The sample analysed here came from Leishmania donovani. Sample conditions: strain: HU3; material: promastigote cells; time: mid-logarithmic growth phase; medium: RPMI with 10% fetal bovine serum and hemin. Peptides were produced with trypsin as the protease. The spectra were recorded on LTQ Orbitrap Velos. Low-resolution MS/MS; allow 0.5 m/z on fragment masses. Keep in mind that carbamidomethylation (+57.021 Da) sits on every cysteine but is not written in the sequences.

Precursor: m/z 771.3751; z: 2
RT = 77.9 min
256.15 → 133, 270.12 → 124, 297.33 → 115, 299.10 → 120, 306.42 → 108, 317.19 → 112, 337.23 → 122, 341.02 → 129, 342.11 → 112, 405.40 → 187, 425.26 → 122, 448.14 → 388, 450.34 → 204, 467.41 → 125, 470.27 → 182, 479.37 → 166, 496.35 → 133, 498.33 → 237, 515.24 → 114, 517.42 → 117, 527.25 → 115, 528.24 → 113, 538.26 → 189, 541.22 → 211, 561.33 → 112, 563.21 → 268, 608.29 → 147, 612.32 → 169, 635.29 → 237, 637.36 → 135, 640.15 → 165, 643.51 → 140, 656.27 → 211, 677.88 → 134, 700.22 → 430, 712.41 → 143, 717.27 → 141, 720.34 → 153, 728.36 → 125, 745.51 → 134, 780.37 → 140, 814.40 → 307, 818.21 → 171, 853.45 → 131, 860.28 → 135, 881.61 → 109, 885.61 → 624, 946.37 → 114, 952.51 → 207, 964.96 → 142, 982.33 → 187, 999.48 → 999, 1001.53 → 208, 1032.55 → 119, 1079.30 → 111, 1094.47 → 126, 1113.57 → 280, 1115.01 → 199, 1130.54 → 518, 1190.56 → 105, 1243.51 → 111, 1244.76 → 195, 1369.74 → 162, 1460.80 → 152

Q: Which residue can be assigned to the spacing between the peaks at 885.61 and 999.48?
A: Difference 113.87, in line with asparagine (N) (residue mass 114.04).

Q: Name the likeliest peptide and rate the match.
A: LGQLMNANHDLCR, probability 99%

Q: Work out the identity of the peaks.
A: 999.48 -> y8, 885.61 -> y7, 1130.54 -> y9, 700.22 -> y5, 448.14 -> y3, 814.40 -> y6, 1113.57 -> y9-NH3, 563.21 -> y4, 1094.47 -> b10, 728.36 -> b7, 299.10 -> b3, 515.24 -> a5, 317.19 -> y2-H2O, 1243.51 -> y10, 1190.56 -> b11-NH3

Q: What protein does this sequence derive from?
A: Mevalonate kinase (CGC21_12020, A0A3S7X459), residues 242 to 254; number of other genes with the same peptide: 1.

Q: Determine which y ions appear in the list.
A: y3, y4, y5, y6, y7, y8, y9 and y10.

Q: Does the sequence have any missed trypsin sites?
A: Zero missed sites.

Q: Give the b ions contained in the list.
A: b3, b7 and b10.